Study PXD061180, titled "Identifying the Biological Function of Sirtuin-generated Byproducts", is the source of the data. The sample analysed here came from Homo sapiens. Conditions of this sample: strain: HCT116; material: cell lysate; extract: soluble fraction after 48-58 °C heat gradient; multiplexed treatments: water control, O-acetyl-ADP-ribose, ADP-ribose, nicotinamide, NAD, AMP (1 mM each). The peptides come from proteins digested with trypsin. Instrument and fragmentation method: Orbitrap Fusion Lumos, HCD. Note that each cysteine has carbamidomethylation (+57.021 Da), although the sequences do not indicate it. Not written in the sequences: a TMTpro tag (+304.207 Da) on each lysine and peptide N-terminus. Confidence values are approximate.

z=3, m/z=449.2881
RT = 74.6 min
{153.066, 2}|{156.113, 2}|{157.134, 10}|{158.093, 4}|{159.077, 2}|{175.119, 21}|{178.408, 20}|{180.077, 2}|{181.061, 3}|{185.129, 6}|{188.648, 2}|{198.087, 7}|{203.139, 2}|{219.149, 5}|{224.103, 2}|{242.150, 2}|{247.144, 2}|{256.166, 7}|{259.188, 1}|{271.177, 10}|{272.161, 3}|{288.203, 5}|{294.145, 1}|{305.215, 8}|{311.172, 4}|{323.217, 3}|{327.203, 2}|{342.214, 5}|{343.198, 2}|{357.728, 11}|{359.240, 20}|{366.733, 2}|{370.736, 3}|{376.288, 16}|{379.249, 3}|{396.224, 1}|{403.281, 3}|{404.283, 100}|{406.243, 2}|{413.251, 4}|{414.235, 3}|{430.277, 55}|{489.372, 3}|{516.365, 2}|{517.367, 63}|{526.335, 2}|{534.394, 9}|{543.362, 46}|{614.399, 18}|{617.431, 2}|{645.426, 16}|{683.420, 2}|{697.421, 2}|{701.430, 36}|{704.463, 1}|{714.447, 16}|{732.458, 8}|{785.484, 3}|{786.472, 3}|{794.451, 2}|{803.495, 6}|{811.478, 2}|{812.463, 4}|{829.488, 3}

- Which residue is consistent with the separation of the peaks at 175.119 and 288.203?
  The match is leucine or isoleucine (L/I): gap 113.084, residue mass 113.084.

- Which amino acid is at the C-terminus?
  R = arginine.

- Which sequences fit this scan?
  1. VLQSALAAIR: 0.99

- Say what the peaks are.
  175.119 y1, 288.203 y2, 359.240 y3, 430.277 y4, 543.362 y5, 614.399 y6, 701.430 y7, 829.488 y8, 404.283 b1, 517.367 b2, 645.426 b3, 732.458 b4, 803.495 b5, 158.093 y1-17, 271.177 y2-17, 342.214 y3-17, 413.251 y4-17, 526.335 y5-17, 683.420 y7-18, 811.478 y8-18, 812.463 y8-17, 406.243 y8-18^2, 714.447 b4-18, 785.484 b5-18, 786.472 b5-17, 376.288 a1, 489.372 a2, 617.431 a3, 704.463 a4, 157.134 int AL-28, 159.077 int SA, 185.129 int AL, 242.150 int LQ, 256.166 int ALA, 272.161 int SAL, 327.203 int ALAA, 343.198 int SALA, 305.215 whole tag

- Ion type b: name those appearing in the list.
  b1, b2, b3, b4 and b5.

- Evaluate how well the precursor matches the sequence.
  The error is +0.8 ppm, given a calculated m/z of 449.2877.

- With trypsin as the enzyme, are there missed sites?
  Zero missed sites.

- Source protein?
  Interleukin enhancer-binding factor 2 (ILF2, Q12905), residues 197 to 206.